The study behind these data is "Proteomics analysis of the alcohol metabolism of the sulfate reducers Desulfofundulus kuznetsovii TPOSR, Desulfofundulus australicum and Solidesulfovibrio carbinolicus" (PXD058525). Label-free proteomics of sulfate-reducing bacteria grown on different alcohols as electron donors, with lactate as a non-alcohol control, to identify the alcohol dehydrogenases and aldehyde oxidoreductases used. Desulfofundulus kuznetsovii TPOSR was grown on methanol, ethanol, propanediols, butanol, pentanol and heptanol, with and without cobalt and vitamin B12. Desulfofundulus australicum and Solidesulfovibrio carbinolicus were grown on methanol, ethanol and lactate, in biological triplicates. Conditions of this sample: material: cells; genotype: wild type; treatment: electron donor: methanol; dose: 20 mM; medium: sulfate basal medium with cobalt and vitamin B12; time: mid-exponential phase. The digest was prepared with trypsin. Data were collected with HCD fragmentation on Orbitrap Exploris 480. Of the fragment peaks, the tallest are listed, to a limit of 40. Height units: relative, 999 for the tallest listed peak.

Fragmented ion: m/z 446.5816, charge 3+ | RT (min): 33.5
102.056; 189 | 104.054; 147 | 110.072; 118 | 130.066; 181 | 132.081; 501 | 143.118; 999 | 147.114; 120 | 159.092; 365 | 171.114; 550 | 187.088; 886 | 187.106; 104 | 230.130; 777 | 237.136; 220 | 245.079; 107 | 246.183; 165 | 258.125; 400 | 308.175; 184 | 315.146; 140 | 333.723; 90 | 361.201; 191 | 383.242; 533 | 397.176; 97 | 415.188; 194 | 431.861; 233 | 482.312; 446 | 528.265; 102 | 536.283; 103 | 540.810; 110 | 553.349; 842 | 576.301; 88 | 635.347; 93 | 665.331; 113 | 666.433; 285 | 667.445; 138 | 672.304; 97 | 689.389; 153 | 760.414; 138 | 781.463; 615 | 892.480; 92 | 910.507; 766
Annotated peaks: 147.114 (y1) | 246.183 (y2) | 383.242 (y3) | 482.312 (y4) | 553.349 (y5) | 666.433 (y6) | 333.723 (y6^2+) | 781.463 (y7) | 910.507 (y8) | 540.810 (y10^2+) | 258.125 (b2) | 315.146 (b3) | 672.304 (b6) | 230.130 (a2) | 143.118 (int GL-28) | 171.114 (int GL) | 237.136 (int VH) | 245.079 (int ED) | 308.175 (int AVH) | 415.188 (int GLED) | 102.056 (imm E) | 110.072 (imm H) | 159.092 (imm W)
Leading candidate: AWGLEDLAVHVK
Estimated confidence: 0.99
Also possible: none
Mods: none | Formula: C62H96N16O17 | Calculated monoisotopic mass: 1336.7139 Da | Bond coverage: 10 of 11 | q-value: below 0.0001 | Precursor neutral mass: 1336.723 Da